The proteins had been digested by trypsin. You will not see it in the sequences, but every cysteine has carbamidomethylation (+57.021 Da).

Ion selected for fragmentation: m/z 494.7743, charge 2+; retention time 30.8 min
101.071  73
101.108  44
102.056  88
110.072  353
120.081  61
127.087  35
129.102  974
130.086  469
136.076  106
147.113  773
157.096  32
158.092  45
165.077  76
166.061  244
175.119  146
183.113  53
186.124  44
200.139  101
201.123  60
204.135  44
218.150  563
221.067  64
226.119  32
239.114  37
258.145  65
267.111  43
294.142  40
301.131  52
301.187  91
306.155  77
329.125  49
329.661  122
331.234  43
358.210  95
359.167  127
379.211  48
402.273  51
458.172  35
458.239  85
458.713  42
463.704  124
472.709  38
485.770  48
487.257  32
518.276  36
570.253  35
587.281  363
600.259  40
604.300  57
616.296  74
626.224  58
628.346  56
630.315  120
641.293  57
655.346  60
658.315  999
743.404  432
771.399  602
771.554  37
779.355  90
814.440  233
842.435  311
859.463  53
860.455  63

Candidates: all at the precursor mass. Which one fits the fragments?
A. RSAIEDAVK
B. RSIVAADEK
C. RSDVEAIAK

The answer is C. Matched fragment ions of the b and y series: 2 for A, 2 for B and 12 for C.

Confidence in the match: 0.99
Fragment assignments:
* 658.315 = b(6)
* 129.102 = y(1)-18
* 147.113 = y(1)
* 771.399 = b(7)
* 218.150 = y(2)
* 130.086 = y(1)-17
* 743.404 = a(7)
* 587.281 = b(5)
* 842.435 = b(8)
* 814.440 = a(8)
* 359.167 = b(3)
* 329.661 = b(6)^2
* 200.139 = y(2)-18
* 102.056 = imm(E)
* 458.239 = b(4)
* 201.123 = y(2)-17
* 641.293 = b(6)-17
* 402.273 = y(4)
* 485.770 = p-18^2
* 101.108 = imm(K)
* 331.234 = y(3)
* 294.142 = b(5)^2
* 570.253 = b(5)-17